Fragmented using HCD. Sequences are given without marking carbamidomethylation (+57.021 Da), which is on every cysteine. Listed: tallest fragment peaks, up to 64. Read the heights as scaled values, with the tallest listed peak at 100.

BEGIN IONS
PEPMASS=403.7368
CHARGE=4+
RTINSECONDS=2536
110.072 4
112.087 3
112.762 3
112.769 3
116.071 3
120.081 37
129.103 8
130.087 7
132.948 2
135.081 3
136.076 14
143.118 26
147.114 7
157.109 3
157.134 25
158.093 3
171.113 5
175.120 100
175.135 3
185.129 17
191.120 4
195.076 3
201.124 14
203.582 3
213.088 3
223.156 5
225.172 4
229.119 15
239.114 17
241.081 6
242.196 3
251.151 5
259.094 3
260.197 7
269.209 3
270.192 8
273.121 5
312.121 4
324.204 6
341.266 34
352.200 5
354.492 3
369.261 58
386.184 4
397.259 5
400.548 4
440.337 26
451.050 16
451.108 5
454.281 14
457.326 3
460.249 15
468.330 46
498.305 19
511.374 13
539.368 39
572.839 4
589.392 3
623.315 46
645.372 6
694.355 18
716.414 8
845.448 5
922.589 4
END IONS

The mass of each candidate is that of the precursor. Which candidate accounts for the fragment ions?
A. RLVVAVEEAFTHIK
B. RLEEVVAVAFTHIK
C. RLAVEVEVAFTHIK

Option: A; peptide: RLVVAVEEAFTHIK. For the b and y ions, the match counts are 11 for A, 7 for B and 7 for C.

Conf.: 99%
Peak assignments:
mz,ion
110.07,immonium H
112.09,immonium R-NH3
120.08,immonium F
129.10,y1-H2O
130.09,y1-NH3
147.11,y1
242.20,a2
260.20,y2
270.19,b2
341.27,a3
352.20,int THI
369.26,b3
386.18,int FTH
397.26,y3
440.34,a4
468.33,b4
498.31,y4
511.37,a5
539.37,b5
645.37,y5
716.41,y6
845.45,y7